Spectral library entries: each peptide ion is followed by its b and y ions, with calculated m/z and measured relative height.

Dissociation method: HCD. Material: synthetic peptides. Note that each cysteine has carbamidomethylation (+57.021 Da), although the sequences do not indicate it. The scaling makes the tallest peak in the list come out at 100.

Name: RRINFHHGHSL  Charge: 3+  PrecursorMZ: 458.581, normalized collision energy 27
110.071, 39 H immonium;
132.102, 20 y1;
219.134, 40 y2;
356.193, 30 y3;
412.736, 47 b6²⁺;
481.265, 64 b7²⁺;
509.776, 95 b8²⁺;
578.305, 100 b9²⁺

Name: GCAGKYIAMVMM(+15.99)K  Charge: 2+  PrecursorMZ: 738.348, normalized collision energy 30
147.113, 51 y1;
218.059, 74 b2;
289.096, 37 b3;
294.148, 94 y2;
346.118, 28 b4;
425.189, 94 y3;
474.213, 30 b5;
476.723, 13 b9²⁺;
524.257, 40 y4;
526.257, 31 b10²⁺;
565.792, 6 y9²⁺;
594.303, 24 y10²⁺;
629.821, 32 y11²⁺;
637.276, 60 b6;
655.298, 35 y5;
709.837, 35 y12²⁺;
726.335, 64 y6;
750.360, 52 b7;
821.397, 48 b8;
839.419, 55 y7;
952.438, 78 b9;
1002.482, 100 y8;
1051.506, 96 b10;
1130.577, 16 y9;
1182.547, 39 b11;
1187.599, 38 y10;
1258.636, 24 y11

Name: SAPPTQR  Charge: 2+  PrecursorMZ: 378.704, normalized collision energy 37
159.076, 8 b2;
175.119, 19 y1;
251.143, 22 y4²⁺;
299.669, 19 y5²⁺;
303.178, 5 y2;
404.225, 15 y3;
501.278, 100 y4;
598.331, 25 y5

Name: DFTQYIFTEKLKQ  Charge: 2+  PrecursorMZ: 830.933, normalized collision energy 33
147.076, 11 y1;
263.103, 100 b2;
275.171, 35 y2;
364.150, 43 b3;
388.255, 10 y3;
447.258, 2 y7²⁺;
492.209, 26 b4;
503.800, 1 y8²⁺;
516.350, 23 y4;
585.332, 3 y9²⁺;
645.393, 10 y5;
649.361, 2 y10²⁺;
655.272, 39 b5;
699.885, 6 y11²⁺;
746.441, 20 y6;
768.356, 8 b6;
773.419, 1 y12²⁺;
893.509, 41 y7;
915.425, 2 b7;
1006.593, 26 y8;
1169.656, 23 y9;
1297.715, 6 y10;
1386.694, 4 b11;
1398.763, 3 y11

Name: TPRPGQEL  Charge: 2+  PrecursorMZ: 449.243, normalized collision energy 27
132.102, 40 y1;
199.108, 5 b2;
255.145, 1 b5²⁺;
261.145, 6 y2;
319.174, 32 b6²⁺;
355.209, 32 b3;
383.696, 57 b7²⁺;
389.203, 1 y3;
398.719, 26 y7²⁺;
452.262, 1 b4;
509.283, 10 b5;
543.277, 26 y5;
637.342, 100 b6;
699.378, 15 y6;
766.384, 79 b7;
796.431, 20 y7